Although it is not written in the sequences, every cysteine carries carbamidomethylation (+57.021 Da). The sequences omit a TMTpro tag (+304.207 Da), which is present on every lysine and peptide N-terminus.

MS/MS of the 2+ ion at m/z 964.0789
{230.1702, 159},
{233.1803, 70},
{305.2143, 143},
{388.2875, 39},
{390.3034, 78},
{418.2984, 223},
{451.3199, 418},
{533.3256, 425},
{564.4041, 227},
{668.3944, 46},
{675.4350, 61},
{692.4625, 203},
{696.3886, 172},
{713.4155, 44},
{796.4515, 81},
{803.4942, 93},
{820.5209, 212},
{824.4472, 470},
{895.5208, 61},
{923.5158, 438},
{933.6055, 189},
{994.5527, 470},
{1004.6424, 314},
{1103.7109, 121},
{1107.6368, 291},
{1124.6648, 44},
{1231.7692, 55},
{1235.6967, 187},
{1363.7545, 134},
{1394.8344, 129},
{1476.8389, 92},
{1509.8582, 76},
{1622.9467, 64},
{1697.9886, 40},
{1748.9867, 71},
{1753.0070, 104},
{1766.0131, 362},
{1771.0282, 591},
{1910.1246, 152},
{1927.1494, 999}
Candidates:
#1 LDYQVALQQLK (99%)
PTMs: only the fixed ones; Calculated monoisotopic mass: 1926.1435 Da; Precursor error: -0.2 ppm; Bonds covered: 10 of 10; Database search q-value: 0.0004; Protein: ATP synthase subunit b (ATP5PB, A0A9F2KV11); Precursor neutral mass: 1926.143 Da; Order taken from the database: none
Ions assigned: 1927.1494: parent, 994.5527: b(6), 824.4472: b(4), 923.5158: b(5), 533.3256: b(2), 451.3199: y(1), 1004.6424: y(6), 1107.6368: b(7), 564.4041: y(2), 418.2984: b(1), 820.5209: y(4), 692.4625: y(3), 933.6055: y(5), 1235.6967: b(8), 696.3886: b(3), 305.2143: tag ion, 1363.7545: b(9), 1394.8344: y(9), 1103.7109: y(7), 803.4942: y(4)-17, 1476.8389: b(10), 796.4515: a(4), 390.3034: a(1), 1509.8582: y(10), 895.5208: a(5), 675.4350: y(3)-17, 1231.7692: y(8), 668.3944: a(3)

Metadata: The sample material stems from Python bivittatus. Experimental condition: material: heart ventricle tissue; mixed: pooled feeding timepoints (TMT multiplex). Protease: trypsin. The data come from Q Exactive HF-X. The peak lists were processed by MaxQuant, which moves fragments of known charge to their 1+ m/z.